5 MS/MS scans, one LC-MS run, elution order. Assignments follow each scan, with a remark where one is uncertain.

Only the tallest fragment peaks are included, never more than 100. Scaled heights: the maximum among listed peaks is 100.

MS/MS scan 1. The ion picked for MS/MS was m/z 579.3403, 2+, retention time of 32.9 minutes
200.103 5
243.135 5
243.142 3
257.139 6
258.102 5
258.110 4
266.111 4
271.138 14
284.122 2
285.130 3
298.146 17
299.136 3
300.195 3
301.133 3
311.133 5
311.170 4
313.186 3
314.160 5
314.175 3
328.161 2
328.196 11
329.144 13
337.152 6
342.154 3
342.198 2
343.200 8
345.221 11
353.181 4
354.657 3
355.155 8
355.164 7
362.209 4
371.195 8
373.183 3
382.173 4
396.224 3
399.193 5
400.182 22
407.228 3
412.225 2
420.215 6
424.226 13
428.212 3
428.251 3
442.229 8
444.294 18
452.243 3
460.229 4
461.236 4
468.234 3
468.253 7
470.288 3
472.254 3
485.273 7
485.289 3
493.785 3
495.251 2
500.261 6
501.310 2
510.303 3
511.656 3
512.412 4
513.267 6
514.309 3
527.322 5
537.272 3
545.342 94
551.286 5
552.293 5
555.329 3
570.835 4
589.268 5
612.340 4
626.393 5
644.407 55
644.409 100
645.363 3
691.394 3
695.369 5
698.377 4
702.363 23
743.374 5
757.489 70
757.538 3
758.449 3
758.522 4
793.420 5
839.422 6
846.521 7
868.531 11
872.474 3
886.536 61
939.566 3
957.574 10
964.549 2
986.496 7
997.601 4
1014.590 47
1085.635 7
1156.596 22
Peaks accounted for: none
Best hit: no peptide assigned
Observed mass: 1156.666 Da
Seems to contain ions of: AAGAEIVTVAVR, 2+, precursor 578.84. Ions: 200.103 is b3, 271.138 is b4, 400.182 is b5, 444.294 is y4, 513.267 is b6, 545.342 is y5, 644.409 is y6, 757.489 is y7, 886.536 is y8, 957.574 is y9, 1014.590 is y10, 1085.635 is y11

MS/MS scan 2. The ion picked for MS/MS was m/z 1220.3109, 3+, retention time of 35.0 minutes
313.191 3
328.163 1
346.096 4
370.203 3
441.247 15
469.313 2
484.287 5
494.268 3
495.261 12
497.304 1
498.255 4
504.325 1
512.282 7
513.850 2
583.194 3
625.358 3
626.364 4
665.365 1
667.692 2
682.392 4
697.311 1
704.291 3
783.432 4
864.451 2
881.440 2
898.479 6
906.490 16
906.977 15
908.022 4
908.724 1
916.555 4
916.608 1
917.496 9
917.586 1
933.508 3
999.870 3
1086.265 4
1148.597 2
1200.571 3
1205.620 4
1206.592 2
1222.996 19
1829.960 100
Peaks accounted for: none
Best hit: no peptide assigned
Observed mass: 3657.911 Da

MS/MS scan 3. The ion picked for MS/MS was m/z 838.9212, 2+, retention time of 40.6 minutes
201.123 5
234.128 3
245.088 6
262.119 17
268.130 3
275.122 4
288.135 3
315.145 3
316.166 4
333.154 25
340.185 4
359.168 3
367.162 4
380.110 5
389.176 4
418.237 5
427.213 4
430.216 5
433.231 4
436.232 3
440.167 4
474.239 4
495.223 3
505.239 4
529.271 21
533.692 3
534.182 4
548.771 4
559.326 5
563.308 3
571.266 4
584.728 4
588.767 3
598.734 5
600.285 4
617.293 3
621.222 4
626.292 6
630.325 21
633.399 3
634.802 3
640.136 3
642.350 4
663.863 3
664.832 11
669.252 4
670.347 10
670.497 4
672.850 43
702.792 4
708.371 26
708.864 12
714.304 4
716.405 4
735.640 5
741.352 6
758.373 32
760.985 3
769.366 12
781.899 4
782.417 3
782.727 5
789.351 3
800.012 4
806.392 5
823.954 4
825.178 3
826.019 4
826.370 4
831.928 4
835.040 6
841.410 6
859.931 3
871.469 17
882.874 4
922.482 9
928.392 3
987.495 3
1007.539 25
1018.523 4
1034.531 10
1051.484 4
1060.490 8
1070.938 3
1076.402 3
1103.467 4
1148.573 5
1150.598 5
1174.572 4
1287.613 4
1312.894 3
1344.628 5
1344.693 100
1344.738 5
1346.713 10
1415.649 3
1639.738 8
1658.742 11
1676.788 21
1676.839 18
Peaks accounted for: none
Best hit: no peptide assigned
Observed mass: 1675.828 Da
Seems to contain ions of: FNAGGGLGYAFFQGDR, 2+, precursor 838.89. Ions: 262.119 is b2, 333.154 is b3, 769.366 is y6, 1060.490 is y9, 1287.613 is y12, 1344.628 is y13

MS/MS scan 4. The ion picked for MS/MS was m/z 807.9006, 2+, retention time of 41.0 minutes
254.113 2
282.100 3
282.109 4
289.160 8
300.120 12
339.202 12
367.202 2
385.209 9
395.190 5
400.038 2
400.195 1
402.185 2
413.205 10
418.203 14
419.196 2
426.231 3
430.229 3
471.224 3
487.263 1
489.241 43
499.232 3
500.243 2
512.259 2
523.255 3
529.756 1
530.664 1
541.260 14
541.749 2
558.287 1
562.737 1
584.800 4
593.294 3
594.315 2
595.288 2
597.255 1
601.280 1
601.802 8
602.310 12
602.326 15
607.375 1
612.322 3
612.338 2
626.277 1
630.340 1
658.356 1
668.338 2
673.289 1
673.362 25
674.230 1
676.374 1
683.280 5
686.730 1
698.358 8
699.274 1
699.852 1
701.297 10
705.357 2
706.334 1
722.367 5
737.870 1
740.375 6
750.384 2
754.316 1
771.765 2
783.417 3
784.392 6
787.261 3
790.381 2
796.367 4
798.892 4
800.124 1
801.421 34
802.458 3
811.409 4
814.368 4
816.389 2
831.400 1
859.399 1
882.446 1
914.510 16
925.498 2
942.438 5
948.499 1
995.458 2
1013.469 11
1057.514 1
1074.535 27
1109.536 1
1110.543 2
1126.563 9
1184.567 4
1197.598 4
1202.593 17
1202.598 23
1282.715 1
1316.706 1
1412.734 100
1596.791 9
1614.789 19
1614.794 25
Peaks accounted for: none
Best hit: unknown
Observed mass: 1613.787 Da

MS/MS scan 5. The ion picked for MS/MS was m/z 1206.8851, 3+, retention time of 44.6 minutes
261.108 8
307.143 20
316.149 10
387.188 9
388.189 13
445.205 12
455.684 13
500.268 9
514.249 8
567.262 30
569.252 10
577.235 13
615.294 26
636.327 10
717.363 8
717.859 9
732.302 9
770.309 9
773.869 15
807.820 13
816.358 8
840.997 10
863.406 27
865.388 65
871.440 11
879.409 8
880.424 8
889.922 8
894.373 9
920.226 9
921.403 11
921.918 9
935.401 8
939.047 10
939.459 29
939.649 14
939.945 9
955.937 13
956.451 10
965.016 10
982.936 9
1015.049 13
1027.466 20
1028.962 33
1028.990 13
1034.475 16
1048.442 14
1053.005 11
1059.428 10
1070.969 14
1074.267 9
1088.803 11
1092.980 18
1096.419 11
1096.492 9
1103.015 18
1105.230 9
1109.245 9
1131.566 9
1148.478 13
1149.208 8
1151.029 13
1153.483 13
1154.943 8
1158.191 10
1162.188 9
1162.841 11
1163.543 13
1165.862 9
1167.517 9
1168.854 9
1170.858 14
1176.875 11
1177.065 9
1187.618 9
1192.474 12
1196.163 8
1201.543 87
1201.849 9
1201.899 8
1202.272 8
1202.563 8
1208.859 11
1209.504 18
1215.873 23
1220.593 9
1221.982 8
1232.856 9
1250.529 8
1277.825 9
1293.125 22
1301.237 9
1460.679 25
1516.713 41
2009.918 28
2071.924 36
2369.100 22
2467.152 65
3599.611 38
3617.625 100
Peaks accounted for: none
Best hit: unknown
Observed mass: 3617.633 Da
Seems to contain ions of: VTDAIDTFGGGTANLMNVC[Carbamidomethyl]YGPLVNGNPNSPYC[Carbamidomethyl]K, 3+, precursor 1206.22. Ions: 307.143 is y2, 316.149 is b3, 387.188 is b4, 500.268 is b5, 567.262 is y4, 615.294 is b6, 865.388 is y7, 1034.475 is b11, 1516.713 is y14, 2467.152 is b24

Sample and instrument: The sample was sourced from Caulobacter vibrioides NA1000. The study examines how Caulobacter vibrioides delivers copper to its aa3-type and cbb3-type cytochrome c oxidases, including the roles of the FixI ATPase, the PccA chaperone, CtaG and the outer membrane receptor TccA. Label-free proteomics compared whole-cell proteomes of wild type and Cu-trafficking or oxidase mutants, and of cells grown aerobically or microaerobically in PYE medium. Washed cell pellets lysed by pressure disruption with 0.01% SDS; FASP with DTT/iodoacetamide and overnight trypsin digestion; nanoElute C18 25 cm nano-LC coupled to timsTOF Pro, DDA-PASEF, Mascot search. Recorded for this sample: strain: NA1000; material: whole cells. Cleavage enzyme: trypsin. The measurements were made on timsTOF Pro.